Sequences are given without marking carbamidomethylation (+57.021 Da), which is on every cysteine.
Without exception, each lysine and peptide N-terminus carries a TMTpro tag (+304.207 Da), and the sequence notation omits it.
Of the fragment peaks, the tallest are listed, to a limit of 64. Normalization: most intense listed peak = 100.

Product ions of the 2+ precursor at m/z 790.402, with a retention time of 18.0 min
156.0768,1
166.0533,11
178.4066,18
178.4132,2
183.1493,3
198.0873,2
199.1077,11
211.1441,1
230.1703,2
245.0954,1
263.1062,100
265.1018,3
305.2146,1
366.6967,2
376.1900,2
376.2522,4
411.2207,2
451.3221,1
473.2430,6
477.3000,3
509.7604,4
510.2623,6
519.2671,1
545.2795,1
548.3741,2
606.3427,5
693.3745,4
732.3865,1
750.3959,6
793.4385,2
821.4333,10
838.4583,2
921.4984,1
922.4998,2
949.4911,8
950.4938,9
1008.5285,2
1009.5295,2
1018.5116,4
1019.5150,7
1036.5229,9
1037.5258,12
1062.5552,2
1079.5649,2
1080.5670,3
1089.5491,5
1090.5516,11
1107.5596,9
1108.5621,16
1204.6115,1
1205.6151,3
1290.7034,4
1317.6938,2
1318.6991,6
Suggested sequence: ATESGAQSAPLPM[Oxidation] (confident)
Calculated monoisotopic mass: 1578.7884 Da
Explained intensity: 66%
Cleavages seen: 12 of 12
From protein: Peptidyl-prolyl cis-trans isomerase FKBP4 (FKBP4, Q02790)
Observed mass: 1578.789 Da
Residues whose order the peaks leave open: none
Ion assignments: 166.05: y1+ | 183.15: internal PL-CO | 199.11: y2-CH4SO+ | 211.14: internal PL | 245.10: y2-H2O+ | 263.11: y2+ | 305.21: cleaved tag | 376.19: y3+ | 376.25: b1+ | 473.24: y4+ | 477.30: b2+ | 606.34: b3+ | 693.37: b4+ | 732.39: b5-H2O+ | 750.40: b5+ | 793.44: a6+ | 821.43: b6+ | 921.50: a7+ | 949.49: b7+ | 950.49: b7+ 13C | 1008.53: a8+ | 1009.53: a8+ 13C | 1018.51: b8-H2O+ | 1036.52: b8+ | 1079.56: a9+ | 1089.55: b9-H2O+ | 1107.56: b9+ | 1204.61: b10+ | 1317.69: b11+

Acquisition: In terms of species, the sample is from Homo sapiens. Sample conditions: strain: HCT116; material: cell lysate; extract: soluble fraction after 48-58 °C heat gradient; multiplexed treatments: water control, O-acetyl-ADP-ribose, ADP-ribose, nicotinamide, NAD, AMP (1 mM each). Digestion of the proteins employed trypsin. Instrument: Orbitrap Fusion Lumos, HCD.